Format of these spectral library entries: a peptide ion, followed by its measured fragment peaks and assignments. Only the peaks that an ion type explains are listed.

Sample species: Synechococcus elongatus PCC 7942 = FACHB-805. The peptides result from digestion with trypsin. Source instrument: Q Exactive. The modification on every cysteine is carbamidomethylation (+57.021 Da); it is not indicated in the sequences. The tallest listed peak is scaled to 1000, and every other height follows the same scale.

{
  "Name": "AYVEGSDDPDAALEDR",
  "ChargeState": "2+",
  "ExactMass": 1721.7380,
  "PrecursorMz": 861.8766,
  "msms": [[102.055,38,"immonium E"],[136.076,584,"immonium Y"],[145.061,22,"internal GS"],[158.092,22,"y1-NH3"],[169.061,18,"internal EG-H2O"],[175.119,344,"y1"],[187.071,25,"internal EG"],[201.123,152,"internal VE-CO"],[203.066,12,"internal SD"],[207.113,798,"a2"],[213.087,35,"internal DP"],[229.118,185,"internal VE"],[235.107,910,"b2"],[235.144,73,"internal YV-CO"],[256.093,25,"internal EGS-H2O"],[258.108,38,"internal DAA"],[263.138,49,"internal YV"],[273.119,35,"y2-NH3"],[274.104,13,"internal EGS"],[284.124,48,"internal PDA"],[286.139,53,"internal VEG"],[290.145,161,"y2"],[300.082,19,"internal SDD-H2O"],[318.094,27,"internal SDD"],[334.175,160,"b3"],[355.161,44,"internal PDAA"],[375.114,41,"internal GSDD"],[419.188,99,"y3"],[443.717,22,"y8²⁺"],[463.219,12,"b4"],[532.272,101,"y4"],[603.310,101,"y5"],[674.346,401,"y6"],[772.347,23,"y7-NH3"],[789.375,51,"y7"],[868.414,21,"y8-H2O"],[869.401,24,"y8-NH3"],[886.425,1000,"y8"],[1001.452,149,"y9"],[1116.479,107,"y10"],[1203.513,110,"y11"],[1242.517,26,"y12-H2O"],[1260.533,317,"y12"],[1371.564,68,"y13-H2O"],[1389.574,183,"y13"],[1488.638,47,"y14"]]
}
Certainty: very strong

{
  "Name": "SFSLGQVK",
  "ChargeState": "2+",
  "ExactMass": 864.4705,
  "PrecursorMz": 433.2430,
  "msms": [[101.071,48,"immonium Q"],[120.081,442,"immonium F"],[129.102,170,"y1-H2O"],[130.086,43,"y1-NH3"],[147.113,92,"y1"],[158.093,23,"internal GQ-CO"],[173.128,102,"internal SL-CO"],[183.113,18,"internal SL-H2O"],[186.087,111,"internal GQ"],[201.123,141,"internal SL"],[207.113,1000,"a2"],[228.170,16,"y2-H2O"],[235.108,98,"b2"],[240.134,14,"internal SLG-H2O"],[246.181,97,"y2"],[258.145,18,"internal SLG"],[285.155,28,"internal GQV"],[299.171,50,"internal LGQ"],[304.129,34,"b3-H2O"],[322.140,13,"b3"],[356.229,15,"y3-H2O"],[357.213,22,"y3-NH3"],[374.240,15,"y3"],[386.203,78,"internal SLGQ"],[414.234,14,"y4-NH3"],[431.261,134,"y4"],[544.344,53,"y5"],[631.377,242,"y6"]]
}
Certainty: very strong